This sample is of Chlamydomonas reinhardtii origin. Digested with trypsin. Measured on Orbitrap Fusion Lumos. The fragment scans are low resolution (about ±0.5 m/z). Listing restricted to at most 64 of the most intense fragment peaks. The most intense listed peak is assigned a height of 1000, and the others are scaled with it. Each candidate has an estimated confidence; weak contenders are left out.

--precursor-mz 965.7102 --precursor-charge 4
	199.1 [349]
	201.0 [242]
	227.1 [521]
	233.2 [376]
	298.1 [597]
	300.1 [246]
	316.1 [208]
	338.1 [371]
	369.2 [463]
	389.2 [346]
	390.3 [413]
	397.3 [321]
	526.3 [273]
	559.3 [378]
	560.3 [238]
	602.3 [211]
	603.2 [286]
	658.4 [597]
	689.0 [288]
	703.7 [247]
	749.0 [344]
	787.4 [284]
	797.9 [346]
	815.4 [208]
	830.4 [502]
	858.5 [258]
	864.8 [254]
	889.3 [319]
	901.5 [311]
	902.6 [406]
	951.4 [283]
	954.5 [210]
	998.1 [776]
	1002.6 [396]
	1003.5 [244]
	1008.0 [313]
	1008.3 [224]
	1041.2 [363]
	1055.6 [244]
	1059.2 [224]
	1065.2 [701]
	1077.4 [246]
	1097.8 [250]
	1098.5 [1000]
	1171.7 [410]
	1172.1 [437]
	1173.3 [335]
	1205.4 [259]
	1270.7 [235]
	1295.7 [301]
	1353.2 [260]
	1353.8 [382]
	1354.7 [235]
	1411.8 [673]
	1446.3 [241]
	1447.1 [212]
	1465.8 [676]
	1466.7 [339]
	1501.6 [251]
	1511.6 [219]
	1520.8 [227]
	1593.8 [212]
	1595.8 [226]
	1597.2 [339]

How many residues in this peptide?
The peptide has 37 residues.

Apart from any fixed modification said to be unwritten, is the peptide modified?
No, none to report.

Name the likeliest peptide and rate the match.
AAEPEAVATEADDFTFSLSDAKKGNEYTAGDVEAALR [near certain]

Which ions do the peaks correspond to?
m/z 1098.5: y21^2
m/z 998.1: y19^2
m/z 1065.2: y30^3
m/z 1465.8: y14
m/z 658.4: y6
m/z 830.4: y8
m/z 369.2: b4
m/z 1171.7: y22^2
m/z 902.6: y25^3
m/z 1002.6: y10
m/z 559.3: y5
m/z 1041.2: y29^3
m/z 1466.7: y14+i
m/z 1597.2: y30^2
m/z 901.5: y9
m/z 1295.7: y24^2
m/z 951.4: b10-H2O
m/z 1353.2: y25^2
m/z 1501.6: b15-NH3 or y28-H2O^2
m/z 703.7: y20^3
m/z 1003.5: y10+i
m/z 1446.3: y27^2
m/z 1593.8: y15
m/z 954.5: y18^2
m/z 815.4: y23^3

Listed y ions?
y5, y6, y8, y9, y10, y14, y15, y18, y19, y20, y21, y22, y23, y24, y25, y27, y29 and y30.

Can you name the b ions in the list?
b4.